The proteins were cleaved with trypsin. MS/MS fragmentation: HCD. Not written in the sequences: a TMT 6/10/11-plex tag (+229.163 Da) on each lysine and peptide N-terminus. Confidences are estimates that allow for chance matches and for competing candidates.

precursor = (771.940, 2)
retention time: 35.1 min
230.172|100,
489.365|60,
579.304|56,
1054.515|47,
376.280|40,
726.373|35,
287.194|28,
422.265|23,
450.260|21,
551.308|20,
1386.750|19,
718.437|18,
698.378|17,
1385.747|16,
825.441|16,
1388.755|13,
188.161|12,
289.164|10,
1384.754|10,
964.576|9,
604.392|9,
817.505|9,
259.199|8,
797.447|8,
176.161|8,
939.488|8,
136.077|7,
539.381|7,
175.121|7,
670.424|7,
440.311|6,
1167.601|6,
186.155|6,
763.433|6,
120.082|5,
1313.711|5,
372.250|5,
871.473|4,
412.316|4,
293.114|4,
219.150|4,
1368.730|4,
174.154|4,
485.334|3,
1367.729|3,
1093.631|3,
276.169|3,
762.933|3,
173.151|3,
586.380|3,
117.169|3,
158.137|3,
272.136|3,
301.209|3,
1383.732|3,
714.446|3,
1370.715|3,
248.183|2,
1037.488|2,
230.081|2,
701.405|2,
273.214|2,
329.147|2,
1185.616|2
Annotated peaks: 376.280 (y1 +K), 489.365 (y2 +I), 604.392 (y3 +D), 718.437 (y4 +N), 817.505 (y5 +V), 964.576 (y6 +F), 287.194 (b1 +G), 450.260 (b2 +Y), 579.304 (b3 +E), 726.373 (b4 +F), 825.441 (b5 +V), 939.488 (b6 +N), 1054.515 (b7 +D), 1167.601 (b8 +I), 586.380 (y3-H2O), 701.405 (y4-NH3), 1037.488 (b7-NH3), 259.199 (a1), 422.265 (a2), 551.308 (a3), 698.378 (a4), 797.447 (a5), 762.933 (precursor-H2O(2+)), 763.433 (precursor-NH3(2+)), 230.081 (internal-ND), 293.114 (internal-YE), 329.147 (internal-VND), 120.082 (imm. F), 136.077 (imm. Y), 230.172 (tag ion)
Sequence: GYEFVNDIK, almost certain
Calculated monoisotopic mass: 1541.8495 Da
Explained intensity: 75%
Bonds covered: 8 of 8
Observed mass: 1541.865 Da